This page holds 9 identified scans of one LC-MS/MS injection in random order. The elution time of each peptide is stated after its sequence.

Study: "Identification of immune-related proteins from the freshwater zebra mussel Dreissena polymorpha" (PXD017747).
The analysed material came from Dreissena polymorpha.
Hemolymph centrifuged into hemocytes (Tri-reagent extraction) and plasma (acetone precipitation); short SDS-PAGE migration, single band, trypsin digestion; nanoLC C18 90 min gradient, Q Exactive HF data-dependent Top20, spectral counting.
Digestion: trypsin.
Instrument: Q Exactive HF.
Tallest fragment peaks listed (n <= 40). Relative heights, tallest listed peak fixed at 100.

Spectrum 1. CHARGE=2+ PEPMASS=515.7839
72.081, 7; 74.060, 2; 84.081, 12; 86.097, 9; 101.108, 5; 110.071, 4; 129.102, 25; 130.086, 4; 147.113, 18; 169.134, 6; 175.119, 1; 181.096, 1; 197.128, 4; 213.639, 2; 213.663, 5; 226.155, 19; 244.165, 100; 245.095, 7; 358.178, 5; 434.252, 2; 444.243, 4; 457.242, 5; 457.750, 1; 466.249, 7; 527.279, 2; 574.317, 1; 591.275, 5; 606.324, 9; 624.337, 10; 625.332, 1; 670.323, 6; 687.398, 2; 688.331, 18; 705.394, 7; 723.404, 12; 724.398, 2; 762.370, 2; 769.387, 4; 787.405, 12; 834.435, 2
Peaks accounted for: 147.113 y1 +K, 244.165 y2 +P, 574.317 y5 +SKD, 687.398 y6 +L, 834.435 y7 +M(ox), 466.249 y8^2 +P, 197.128 b2 +VP, 457.242 b4 +M(ox)L, 787.405 b7 +SKD, 129.102 y1-H2O, 130.086 y1-NH3, 226.155 y2-H2O, 434.252 y8-CH4SO^2, 723.404 b7-CH4SO, 769.387 b7-H2O, 169.134 a2, 245.095 internal PM(ox), 358.178 internal PM(ox)L, 444.243 internal LSKD, 688.331 internal PM(ox)LSKD, 72.081 imm V, 84.081 imm K-NH3, 86.097 imm L/I, 101.108 imm K
Rank 1: VPM(ox)LSKDPK
Chance of being right: 99%
Lower-ranked matches: n/a
Elution time: 19.3 minutes

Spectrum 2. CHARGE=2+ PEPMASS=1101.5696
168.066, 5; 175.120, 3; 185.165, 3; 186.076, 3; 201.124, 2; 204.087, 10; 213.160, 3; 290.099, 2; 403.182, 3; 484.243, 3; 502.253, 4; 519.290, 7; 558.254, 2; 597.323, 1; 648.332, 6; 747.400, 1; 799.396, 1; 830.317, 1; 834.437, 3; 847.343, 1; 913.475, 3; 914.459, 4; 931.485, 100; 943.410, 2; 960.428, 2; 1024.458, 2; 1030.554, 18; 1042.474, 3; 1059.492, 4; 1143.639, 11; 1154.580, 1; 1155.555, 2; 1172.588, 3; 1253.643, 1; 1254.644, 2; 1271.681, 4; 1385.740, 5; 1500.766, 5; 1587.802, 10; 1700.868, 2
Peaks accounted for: 175.120 y1 +R, 519.290 y5, 648.332 y6 +E, 747.400 y7 +V, 834.437 y8 +S, 931.485 y9 +P, 1030.554 y10 +V, 1143.639 y11 +L, 1385.740 y13 +NQ, 1500.766 y14 +D, 1587.802 y15 +S, 213.160 b2 +VL, 502.253 b5 +SSD, 1059.492 b10, 1172.588 b11 +L, 913.475 y9-H2O, 914.459 y9-NH3, 484.243 b5-H2O, 597.323 b6-H2O, 1042.474 b10-NH3, 1154.580 b11-H2O, 1155.555 b11-NH3, 1253.643 b12-H2O, 185.165 a2, 201.124 internal LS, 290.099 internal SSD, 403.182 internal LSSD
Rank 1: VLSSDLSDNQLVPSVEGSSIR
Chance of being right: 99%
Lower-ranked matches: n/a
Elution time: 69.5 minutes

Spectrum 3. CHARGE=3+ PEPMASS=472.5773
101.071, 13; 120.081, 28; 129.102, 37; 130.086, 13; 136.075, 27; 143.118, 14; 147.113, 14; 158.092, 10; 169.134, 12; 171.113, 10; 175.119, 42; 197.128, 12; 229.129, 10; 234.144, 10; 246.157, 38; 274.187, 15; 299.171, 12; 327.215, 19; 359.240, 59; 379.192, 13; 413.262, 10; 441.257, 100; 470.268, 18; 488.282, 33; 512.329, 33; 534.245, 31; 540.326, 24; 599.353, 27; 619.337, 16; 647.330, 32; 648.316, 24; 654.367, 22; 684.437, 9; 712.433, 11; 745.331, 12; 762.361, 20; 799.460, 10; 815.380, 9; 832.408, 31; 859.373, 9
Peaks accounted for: 175.119 y1 +R, 246.157 y2 +A, 359.240 y3 +I, 488.282 y4 +E, 648.316 y5 +C(cam), 762.361 y6 +N, 327.215 b3 +RGL, 441.257 b4 +N, 540.326 b5 +V, 654.367 b6 +N, 158.092 y1-NH3, 229.129 y2-NH3, 470.268 y4-H2O, 745.331 y6-NH3, 859.373 y7-NH3, 413.262 a4, 512.329 a5
Rank 1: RGLNVNNC(cam)EIAR
Chance of being right: 99%
Lower-ranked matches: n/a
Likely interfering peptide: LGQIMNNR (2+, m/z 473.25): 171.113 b2, 299.171 b3, 534.245 y4, 647.330 y5, 832.408 y7
Elution time: 29.1 minutes

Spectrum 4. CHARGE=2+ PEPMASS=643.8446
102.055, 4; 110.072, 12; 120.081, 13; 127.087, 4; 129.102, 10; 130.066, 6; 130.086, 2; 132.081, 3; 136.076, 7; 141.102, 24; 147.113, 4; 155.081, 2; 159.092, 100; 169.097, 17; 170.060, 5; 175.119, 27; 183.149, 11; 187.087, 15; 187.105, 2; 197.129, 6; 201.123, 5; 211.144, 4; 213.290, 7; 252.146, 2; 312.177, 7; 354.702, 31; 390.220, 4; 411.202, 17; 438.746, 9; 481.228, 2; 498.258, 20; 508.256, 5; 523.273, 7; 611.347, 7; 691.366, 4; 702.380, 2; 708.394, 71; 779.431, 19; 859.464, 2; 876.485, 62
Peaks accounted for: 175.119 y1 +R, 312.177 y2 +H, 498.258 y3 +W, 611.347 y4 +I, 708.394 y5 +P, 354.702 y5^2, 779.431 y6 +A, 390.220 y6^2, 876.485 y7 +P, 438.746 y7^2, 411.202 b3 +(pyro)-QIW, 508.256 b4 +P, 481.228 y3-NH3, 691.366 y5-NH3, 859.464 y7-NH3, 523.273 y8-NH3^2, 197.129 a2, 141.102 internal PA-CO, 169.097 internal PA, 183.149 internal PI-CO, 211.144 internal PI, 110.072 imm H, 159.092 imm W
Rank 1: (pyro)-QIWPAPIWHR
Chance of being right: 99%
Lower-ranked matches: n/a
Elution time: 80.3 minutes

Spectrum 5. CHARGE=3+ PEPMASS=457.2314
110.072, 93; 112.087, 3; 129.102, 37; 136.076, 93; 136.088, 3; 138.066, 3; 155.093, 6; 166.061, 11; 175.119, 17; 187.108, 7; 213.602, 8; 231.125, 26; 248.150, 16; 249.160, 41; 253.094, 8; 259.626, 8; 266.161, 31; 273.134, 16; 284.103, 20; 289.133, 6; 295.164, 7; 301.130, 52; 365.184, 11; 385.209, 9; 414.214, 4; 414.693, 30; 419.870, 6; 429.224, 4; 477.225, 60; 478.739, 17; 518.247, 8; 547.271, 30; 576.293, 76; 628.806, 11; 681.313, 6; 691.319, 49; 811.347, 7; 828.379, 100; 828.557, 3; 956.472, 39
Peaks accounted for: 175.119 y1 +R, 477.225 y4 +GNM, 576.293 y5 +V, 691.319 y6 +D, 828.379 y7 +H, 414.693 y7^2, 956.472 y8 +K, 478.739 y8^2, 547.271 y9^2 +H, 365.184 y9^3, 628.806 y10^2 +Y, 414.214 b3 +IYH, 289.133 y2-NH3, 811.347 y7-NH3, 249.160 a2, 253.094 internal HD, 266.161 internal HK, 273.134 internal YH-CO, 301.130 internal YH, 429.224 internal YHK, 518.247 internal HKHD, 110.072 imm H, 112.087 imm R-NH3, 136.076 imm Y
Rank 1: IYHKHDVGNMR
Chance of being right: 99%
Lower-ranked matches: n/a
Elution time: 11.3 minutes

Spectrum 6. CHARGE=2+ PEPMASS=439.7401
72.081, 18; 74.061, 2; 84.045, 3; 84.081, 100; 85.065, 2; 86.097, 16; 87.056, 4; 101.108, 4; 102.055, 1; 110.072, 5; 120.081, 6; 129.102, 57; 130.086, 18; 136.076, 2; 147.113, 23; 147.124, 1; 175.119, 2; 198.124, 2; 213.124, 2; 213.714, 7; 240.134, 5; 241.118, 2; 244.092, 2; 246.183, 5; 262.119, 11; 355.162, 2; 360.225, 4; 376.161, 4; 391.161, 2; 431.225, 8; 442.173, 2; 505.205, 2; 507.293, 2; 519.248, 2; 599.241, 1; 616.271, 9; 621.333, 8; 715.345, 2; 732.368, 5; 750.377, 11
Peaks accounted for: 147.113 y1 +K, 246.183 y2 +V, 360.225 y3 +N, 507.293 y4 +F, 621.333 y5 +N, 750.377 y6 +E, 519.248 b4, 732.368 b6 +NV, 129.102 y1-H2O, 130.086 y1-NH3, 240.134 b2-H2O, 241.118 b2-NH3, 355.162 b3-NH3, 616.271 b5-NH3, 715.345 b6-NH3, 101.108 a1, 431.225 precursor-NH3^2, 376.161 internal NFN, 391.161 internal ENF, 505.205 internal ENFN, 72.081 imm V, 84.045 imm E-H2O, 84.081 imm K-NH3, 87.056 imm N, 102.055 imm E, 120.081 imm F
Rank 1: KENFNVK
Chance of being right: 99%
Lower-ranked matches: n/a
Elution time: 14.4 minutes

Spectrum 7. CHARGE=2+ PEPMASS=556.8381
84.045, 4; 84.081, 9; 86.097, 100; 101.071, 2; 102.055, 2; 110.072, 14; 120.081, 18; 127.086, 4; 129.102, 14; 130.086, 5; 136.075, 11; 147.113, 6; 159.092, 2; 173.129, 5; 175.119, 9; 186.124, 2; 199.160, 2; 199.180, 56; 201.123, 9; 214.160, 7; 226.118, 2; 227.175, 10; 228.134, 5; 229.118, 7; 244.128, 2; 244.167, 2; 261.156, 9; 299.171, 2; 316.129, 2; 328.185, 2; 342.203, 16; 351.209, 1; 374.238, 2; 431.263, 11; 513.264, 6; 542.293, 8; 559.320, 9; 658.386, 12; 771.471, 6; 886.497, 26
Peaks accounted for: 147.113 y1 +K, 261.156 y2 +N, 374.238 y3 +L, 431.263 y4 +G, 559.320 y5 +Q, 658.386 y6 +V, 771.471 y7 +I, 886.497 y8 +D, 227.175 b2 +LI, 342.203 b3 +D, 129.102 y1-H2O, 130.086 y1-NH3, 244.128 y2-NH3, 542.293 y5-NH3, 199.180 a2, 201.123 internal ID-CO, 228.134 internal VQ, 229.118 internal ID, 299.171 internal QGL, 328.185 internal DIV, 84.045 imm Q-NH3, 84.081 imm K-NH3, 86.097 imm L/I, 101.071 imm Q
Rank 1: LIDIVQGLNK
Chance of being right: 99%
Lower-ranked matches: n/a
Elution time: 63.2 minutes

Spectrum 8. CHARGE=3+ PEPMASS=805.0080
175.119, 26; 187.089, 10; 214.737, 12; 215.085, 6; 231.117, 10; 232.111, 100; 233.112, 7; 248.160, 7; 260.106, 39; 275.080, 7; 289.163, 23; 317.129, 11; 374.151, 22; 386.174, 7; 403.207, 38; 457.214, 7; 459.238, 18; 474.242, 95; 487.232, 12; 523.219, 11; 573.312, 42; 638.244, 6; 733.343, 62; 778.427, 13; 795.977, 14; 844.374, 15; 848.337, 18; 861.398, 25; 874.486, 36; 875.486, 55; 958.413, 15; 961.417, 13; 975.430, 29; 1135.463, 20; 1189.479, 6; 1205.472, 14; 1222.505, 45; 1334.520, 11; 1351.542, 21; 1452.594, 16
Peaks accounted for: 175.119 y1 +R, 289.163 y2 +N, 403.207 y3 +N, 474.242 y4 +A, 573.312 y5 +V, 733.343 y6 +C(cam), 861.398 y7 +Q, 975.430 y8 +N, 1135.463 y9 +C(cam), 1222.505 y10 +S, 1351.542 y11 +E, 1452.594 y12 +T, 260.106 b2 +C(cam)V, 317.129 b3 +G, 374.151 b4 +G, 487.232 b5 +I, 848.337 b9, 961.417 b10 +L, 386.174 y3-NH3, 457.214 y4-NH3, 844.374 y7-NH3, 958.413 y8-NH3, 1205.472 y10-NH3, 1334.520 y11-NH3, 232.111 a2, 459.238 a5, 275.080 internal C(cam)N
Rank 1: C(cam)VGGIGSGC(cam)LTESC(cam)NQC(cam)VANNR
Chance of being right: 99%
Lower-ranked matches: n/a
Elution time: 44.9 minutes

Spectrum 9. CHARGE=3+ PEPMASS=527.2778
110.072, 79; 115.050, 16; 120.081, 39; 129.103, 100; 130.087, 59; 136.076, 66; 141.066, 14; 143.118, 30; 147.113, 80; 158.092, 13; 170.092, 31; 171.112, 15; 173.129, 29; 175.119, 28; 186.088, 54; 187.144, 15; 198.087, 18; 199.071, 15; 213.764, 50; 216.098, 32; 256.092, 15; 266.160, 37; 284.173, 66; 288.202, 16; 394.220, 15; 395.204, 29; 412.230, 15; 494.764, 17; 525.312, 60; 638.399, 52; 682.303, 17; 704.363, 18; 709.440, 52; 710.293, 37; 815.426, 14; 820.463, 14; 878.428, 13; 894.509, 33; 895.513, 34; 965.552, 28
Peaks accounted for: 147.113 y1 +K, 284.173 y2 +H, 412.230 y3 +Q, 525.312 y4 +L, 638.399 y5 +L, 709.440 y6 +A, 894.509 y8 +GQ, 965.552 y9 +A, 115.050 b2 +GG, 216.098 b3 +T, 129.103 y1-H2O, 130.087 y1-NH3, 266.160 y2-H2O, 394.220 y3-H2O, 395.204 y3-NH3, 820.463 y7-NH3, 198.087 b3-H2O, 143.118 internal GI-CO, 158.092 internal NA-CO, 171.112 internal GI, 186.088 internal NA, 110.072 imm H, 895.513 y8 iso1
Rank 1: GGTDGINAGQALLQHK
Chance of being right: 99%
Lower-ranked matches: n/a
Elution time: 44.9 minutes